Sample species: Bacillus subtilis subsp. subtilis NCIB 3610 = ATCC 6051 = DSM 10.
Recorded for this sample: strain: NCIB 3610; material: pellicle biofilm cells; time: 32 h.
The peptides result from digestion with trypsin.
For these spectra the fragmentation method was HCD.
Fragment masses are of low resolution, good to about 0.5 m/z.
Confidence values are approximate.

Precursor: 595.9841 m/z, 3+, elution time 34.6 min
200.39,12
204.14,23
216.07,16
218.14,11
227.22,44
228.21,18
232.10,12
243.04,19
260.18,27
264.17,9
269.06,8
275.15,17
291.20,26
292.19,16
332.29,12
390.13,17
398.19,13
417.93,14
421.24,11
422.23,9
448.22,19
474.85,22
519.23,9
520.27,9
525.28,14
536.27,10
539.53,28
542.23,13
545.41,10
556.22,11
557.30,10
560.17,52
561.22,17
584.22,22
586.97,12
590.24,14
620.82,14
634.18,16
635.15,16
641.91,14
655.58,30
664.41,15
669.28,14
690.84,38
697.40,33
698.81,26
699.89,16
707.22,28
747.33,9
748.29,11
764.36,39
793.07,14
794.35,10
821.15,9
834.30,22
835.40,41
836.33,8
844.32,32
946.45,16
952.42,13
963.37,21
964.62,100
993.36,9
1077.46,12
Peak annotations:
690.84	b11-H2O^2
697.40	b5
539.53	b8^2
204.14	y2
584.22	b4
474.85	b7^2
275.15	y3
664.41	b10^2
417.93	b6^2
620.82	b9^2
590.24	precursor-H2O^3
952.42	y9
398.19	b3
1077.46	b8
545.41	y10^2
ID: RIQWIHNEYSALAGK (prob. 0.99)
Chemical formula: C81H124N24O22 | Calculated monoisotopic mass: 1784.9322 Da | Error: -1.0 ppm | Intensity explained: 23% | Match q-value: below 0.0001 | From protein: tRNA nuclease WapA (wapA, Q07833) | Precursor neutral mass: 1784.930 Da